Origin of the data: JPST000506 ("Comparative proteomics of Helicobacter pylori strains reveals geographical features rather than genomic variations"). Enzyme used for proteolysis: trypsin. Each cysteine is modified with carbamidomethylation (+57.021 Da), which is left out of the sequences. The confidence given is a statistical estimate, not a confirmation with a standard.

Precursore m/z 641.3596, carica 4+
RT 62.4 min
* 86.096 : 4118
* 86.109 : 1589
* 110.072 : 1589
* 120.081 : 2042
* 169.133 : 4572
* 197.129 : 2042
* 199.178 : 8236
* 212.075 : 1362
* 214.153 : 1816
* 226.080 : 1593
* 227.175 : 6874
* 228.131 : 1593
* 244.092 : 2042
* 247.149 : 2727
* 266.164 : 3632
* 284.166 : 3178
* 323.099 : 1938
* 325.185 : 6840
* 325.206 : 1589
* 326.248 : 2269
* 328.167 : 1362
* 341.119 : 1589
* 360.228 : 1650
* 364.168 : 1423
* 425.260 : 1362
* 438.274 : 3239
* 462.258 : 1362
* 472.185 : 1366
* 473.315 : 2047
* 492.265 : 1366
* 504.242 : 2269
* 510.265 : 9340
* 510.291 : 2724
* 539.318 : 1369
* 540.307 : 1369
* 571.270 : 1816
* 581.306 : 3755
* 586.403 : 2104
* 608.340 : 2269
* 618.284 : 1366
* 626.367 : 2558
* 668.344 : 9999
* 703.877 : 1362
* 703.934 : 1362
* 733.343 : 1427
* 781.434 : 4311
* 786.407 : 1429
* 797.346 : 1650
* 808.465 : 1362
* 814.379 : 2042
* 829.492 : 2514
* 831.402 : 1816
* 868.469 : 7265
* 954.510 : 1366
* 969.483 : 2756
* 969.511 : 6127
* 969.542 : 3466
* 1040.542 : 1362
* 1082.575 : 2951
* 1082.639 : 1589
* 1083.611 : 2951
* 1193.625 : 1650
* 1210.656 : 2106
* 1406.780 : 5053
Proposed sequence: LIVFLNENNVPVQLTSISAPEHK - 0.99
Modified residues: none | Theoretical neutral mass: 2561.3853 Da | Error: +9.3 ppm | Explained intensity: 59% | Bonds covered: 15 of 22 | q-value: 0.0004 | Source protein: Bacterial non-heme ferritin (ftnA, P52093) | Position in protein: 57-79 | Protein's organism: Helicobacter pylori
Matched peaks:
* 86.096 : 4118 [imm. L/I]
* 86.109 : 1589 [?]
* 110.072 : 1589 [imm. H]
* 120.081 : 2042 [imm. F]
* 169.133 : 4572 [?]
* 197.129 : 2042 [VP internal]
* 199.178 : 8236 [a2]
* 212.075 : 1362 [?]
* 214.153 : 1816 [?]
* 226.080 : 1593 [?]
* 227.175 : 6874 [b2]
* 228.131 : 1593 [?]
* 244.092 : 2042 [?]
* 247.149 : 2727 [?]
* 266.164 : 3632 [y2-H2O]
* 284.166 : 3178 [y2]
* 323.099 : 1938 [?]
* 325.185 : 6840 [?]
* 325.206 : 1589 [?]
* 326.248 : 2269 [b3]
* 328.167 : 1362 [NNV internal]
* 341.119 : 1589 [?]
* 360.228 : 1650 [?]
* 364.168 : 1423 [PEH internal]
* 425.260 : 1362 [?]
* 438.274 : 3239 [PVQL internal]
* 462.258 : 1362 [?]
* 472.185 : 1366 [NENN internal]
* 473.315 : 2047 [b4]
* 492.265 : 1366 [y4-H2O]
* 504.242 : 2269 [?]
* 510.265 : 9340 [y4]
* 510.291 : 2724 [?]
* 539.318 : 1369 [?]
* 540.307 : 1369 [?]
* 571.270 : 1816 [?]
* 581.306 : 3755 [y5]
* 586.403 : 2104 [b5]
* 608.340 : 2269 [?]
* 618.284 : 1366 [?]
* 626.367 : 2558 [?]
* 668.344 : 9999 [y6]
* 703.877 : 1362 [y13^2+]
* 703.934 : 1362 [?]
* 733.343 : 1427 [?]
* 781.434 : 4311 [y7]
* 786.407 : 1429 [?]
* 797.346 : 1650 [?]
* 808.465 : 1362 [?]
* 814.379 : 2042 [?]
* 829.492 : 2514 [b7]
* 831.402 : 1816 [?]
* 868.469 : 7265 [y8]
* 954.510 : 1366 [?]
* 969.483 : 2756 [?]
* 969.511 : 6127 [y9]
* 969.542 : 3466 [?]
* 1040.542 : 1362 [b9-NH3]
* 1082.575 : 2951 [y10]
* 1082.639 : 1589 [?]
* 1083.611 : 2951 [?]
* 1193.625 : 1650 [y11-NH3]
* 1210.656 : 2106 [y11]
* 1406.780 : 5053 [y13]